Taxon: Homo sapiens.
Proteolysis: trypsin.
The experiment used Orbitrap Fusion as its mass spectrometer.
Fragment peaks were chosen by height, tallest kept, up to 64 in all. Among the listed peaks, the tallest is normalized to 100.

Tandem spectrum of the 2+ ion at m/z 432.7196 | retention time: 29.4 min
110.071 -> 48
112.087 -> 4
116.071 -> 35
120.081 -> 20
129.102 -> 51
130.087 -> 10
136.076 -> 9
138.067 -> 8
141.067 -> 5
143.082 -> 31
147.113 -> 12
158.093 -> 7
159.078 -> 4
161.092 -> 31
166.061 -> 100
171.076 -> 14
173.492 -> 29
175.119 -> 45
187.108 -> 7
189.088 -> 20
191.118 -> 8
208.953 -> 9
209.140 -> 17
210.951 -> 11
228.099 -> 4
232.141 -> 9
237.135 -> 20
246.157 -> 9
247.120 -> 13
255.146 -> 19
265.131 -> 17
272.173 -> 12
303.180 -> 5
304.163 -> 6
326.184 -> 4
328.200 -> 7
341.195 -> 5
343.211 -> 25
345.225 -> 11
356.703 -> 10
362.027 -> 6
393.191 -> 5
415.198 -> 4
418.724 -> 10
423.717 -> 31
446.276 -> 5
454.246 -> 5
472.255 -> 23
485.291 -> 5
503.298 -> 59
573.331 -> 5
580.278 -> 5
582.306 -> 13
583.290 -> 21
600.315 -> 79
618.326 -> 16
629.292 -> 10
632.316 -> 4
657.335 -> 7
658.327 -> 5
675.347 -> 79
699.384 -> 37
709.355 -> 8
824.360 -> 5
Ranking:
- [Formyl]-HVQEAPR: 0.90
Theoretical neutral mass: 863.4250 Da | Cleavages seen: 6 of 6 | Protein: Transcription termination factor 1 (TTF1, Q15361) | Location: 450-456
Fragment matches: 110.071 = immonium H | 112.087 = immonium R-NH3 | 138.067 = a1 | 158.093 = y1-NH3 | 166.061 = b1 | 175.119 = y1 | 237.135 = a2 | 247.120 = b2-H2O | 255.146 = y2-NH3 | 265.131 = b2 | 272.173 = y2 | 326.184 = y3-NH3 | 343.211 = y3 | 393.191 = b3 | 423.717 = parent-H2O(2+) | 454.246 = y4-H2O | 472.255 = y4 | 582.306 = y5-H2O | 583.290 = y5-NH3 | 600.315 = y5 | 699.384 = y6